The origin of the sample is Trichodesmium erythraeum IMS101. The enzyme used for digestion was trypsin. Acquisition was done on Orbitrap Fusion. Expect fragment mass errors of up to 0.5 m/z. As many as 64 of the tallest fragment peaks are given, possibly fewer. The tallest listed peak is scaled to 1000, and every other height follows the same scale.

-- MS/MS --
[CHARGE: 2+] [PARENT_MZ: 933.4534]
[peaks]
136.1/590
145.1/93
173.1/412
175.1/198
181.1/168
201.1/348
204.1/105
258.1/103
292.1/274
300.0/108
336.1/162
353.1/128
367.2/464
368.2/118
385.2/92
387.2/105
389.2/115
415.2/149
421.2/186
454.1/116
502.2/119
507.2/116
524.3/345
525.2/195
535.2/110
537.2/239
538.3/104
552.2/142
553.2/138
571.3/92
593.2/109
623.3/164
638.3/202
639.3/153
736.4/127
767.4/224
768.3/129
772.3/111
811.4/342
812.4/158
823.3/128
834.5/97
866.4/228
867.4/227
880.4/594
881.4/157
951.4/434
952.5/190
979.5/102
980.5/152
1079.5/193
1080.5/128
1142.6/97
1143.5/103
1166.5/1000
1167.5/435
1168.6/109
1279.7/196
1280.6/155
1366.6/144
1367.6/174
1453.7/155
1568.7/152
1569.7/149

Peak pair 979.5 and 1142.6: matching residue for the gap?
The gap equals 163.1 and corresponds to tyrosine (Y), which has a residue mass of 163.1.

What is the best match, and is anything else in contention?
TAYQEMYIVETGIYGK
Confidence: very strong, 99%
Lower-ranked matches: none in contention

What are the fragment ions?
Y immonium (136.1), a(2) (145.1), b(2) (173.1), y(2) (204.1), b(3) (336.1), y(3) (367.2), y(3) M+1 (368.2), y(5) (537.2), y(5) M+1 (538.3), b(5) (593.2), y(6) (638.3), y(7) (767.4), y(7) M+1 (768.3), y(8) (866.4), y(9) (979.5), y(10) (1142.6)

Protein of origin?
Polyamine aminopropyltransferase (speE, Q117N7), residues 35 to 50.